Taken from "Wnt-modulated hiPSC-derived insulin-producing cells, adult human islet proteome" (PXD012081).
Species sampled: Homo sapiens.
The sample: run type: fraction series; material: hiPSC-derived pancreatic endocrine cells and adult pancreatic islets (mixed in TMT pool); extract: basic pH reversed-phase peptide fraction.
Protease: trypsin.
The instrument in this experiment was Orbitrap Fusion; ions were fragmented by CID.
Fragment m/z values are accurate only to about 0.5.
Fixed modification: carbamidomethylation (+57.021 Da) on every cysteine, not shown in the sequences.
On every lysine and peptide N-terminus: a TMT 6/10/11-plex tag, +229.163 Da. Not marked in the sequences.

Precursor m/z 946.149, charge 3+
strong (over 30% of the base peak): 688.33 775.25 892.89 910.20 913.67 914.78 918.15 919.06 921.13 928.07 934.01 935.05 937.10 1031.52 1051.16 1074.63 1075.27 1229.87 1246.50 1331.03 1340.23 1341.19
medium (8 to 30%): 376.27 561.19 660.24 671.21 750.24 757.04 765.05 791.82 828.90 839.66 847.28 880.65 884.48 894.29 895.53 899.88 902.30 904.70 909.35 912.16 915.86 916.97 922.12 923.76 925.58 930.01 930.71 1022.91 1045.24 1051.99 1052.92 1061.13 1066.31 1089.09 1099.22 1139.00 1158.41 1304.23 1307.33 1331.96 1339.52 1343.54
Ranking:
  DSEVDFEQQWNALKPNTNSR (99%)
Modifications: only the fixed ones | Chemical formula: C117[13C]8H192N32[15N]2O41 | Calculated monoisotopic mass: 2835.4193 Da | Explained intensity: 33% | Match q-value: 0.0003 | Precursor neutral mass: 2835.425 Da
Interpreted peaks: 376.27 = y_3, 561.19 = b_3, 660.24 = b_4, 671.21 = y_6-NH3, 688.33 = y_6, 775.25 = b_5, 839.66 = b_12²⁺, 884.48 = y_13-H2O²⁺, 894.29 = a_6, 1031.52 = y_15²⁺, 1075.27 = b_14²⁺, 1089.09 = y_16²⁺, 1139.00 = y_17²⁺, 1158.41 = y_8, 1229.87 = y_9, 1246.50 = y_19²⁺, 1307.33 = b_9, 1343.54 = y_10